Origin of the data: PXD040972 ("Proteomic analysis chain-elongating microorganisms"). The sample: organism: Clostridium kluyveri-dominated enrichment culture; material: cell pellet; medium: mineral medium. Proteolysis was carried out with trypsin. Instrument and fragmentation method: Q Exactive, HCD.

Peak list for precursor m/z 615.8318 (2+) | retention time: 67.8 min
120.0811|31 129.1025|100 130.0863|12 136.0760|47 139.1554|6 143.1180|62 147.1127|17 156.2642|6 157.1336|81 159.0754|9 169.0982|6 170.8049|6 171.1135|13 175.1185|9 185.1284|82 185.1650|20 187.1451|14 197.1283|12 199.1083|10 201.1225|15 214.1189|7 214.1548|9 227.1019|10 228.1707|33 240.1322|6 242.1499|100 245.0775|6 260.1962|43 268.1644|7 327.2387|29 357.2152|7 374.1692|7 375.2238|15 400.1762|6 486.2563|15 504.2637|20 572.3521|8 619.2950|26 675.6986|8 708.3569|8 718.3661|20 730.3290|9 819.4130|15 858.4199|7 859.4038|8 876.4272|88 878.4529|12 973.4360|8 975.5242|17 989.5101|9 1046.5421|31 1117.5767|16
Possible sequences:
- IAGIGTVDEDLK - 99%
Modified residues: none
Theoretical neutral mass: 1229.6503 Da
Mass error: -1.0 ppm
Measured neutral mass: 1229.649 Da
Residues whose order the peaks leave open: none
Fragment annotation: 242.15 is b(3) | 129.10 is y(1)-18 | 876.43 is y(8) | 185.13 is b(2) | 157.13 is a(2) | 143.12 is int. GI-28 | 260.20 is y(2) | 1046.54 is y(10) | 619.30 is y(5) | 504.26 is y(4) | 718.37 is y(6) | 147.11 is y(1) | 1117.58 is y(11) | 375.22 is y(3) | 819.41 is y(7) | 486.26 is y(4)-18 | 201.12 is int. TV | 171.11 is int. GI | 130.09 is y(1)-17 | 214.15 is a(3) | 989.51 is y(9) | 159.08 is int. GT | 859.40 is y(8)-17 | 357.22 is y(3)-18 | 858.42 is y(8)-18 | 245.08 is int. DE